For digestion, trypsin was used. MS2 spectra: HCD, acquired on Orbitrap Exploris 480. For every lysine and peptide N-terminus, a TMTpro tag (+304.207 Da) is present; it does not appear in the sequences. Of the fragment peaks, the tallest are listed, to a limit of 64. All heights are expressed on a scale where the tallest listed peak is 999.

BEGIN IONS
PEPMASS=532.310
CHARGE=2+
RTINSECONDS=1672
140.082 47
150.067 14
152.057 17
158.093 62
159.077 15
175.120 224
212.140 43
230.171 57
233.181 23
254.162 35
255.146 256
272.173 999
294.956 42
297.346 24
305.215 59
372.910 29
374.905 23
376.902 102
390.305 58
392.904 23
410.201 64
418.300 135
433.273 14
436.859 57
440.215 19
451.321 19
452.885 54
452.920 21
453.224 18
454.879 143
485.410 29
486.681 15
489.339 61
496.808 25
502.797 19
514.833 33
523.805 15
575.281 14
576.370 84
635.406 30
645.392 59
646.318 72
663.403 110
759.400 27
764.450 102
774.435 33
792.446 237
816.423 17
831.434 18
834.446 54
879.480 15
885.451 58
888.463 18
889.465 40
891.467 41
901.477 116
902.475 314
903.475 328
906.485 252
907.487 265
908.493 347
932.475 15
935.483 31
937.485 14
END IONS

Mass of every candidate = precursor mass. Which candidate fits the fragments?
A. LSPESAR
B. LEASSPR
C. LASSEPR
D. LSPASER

It's C: LASSEPR.

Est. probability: 99%
Assigned peaks: 272.173 is y2+, 255.146 is y2-NH3+, 792.446 is b5+, 175.120 is y1+, 418.300 is b1+, 663.403 is b4+, 764.450 is a5+, 576.370 is b3+, 646.318 is y6+, 158.093 is y1-NH3+, 489.339 is b2+, 645.392 is b4-H2O+, 305.215 is intact tag, 390.305 is a1+, 254.162 is y2-H2O+, 774.435 is b5-H2O+, 635.406 is a4+, 159.077 is internal AS, 575.281 is y5+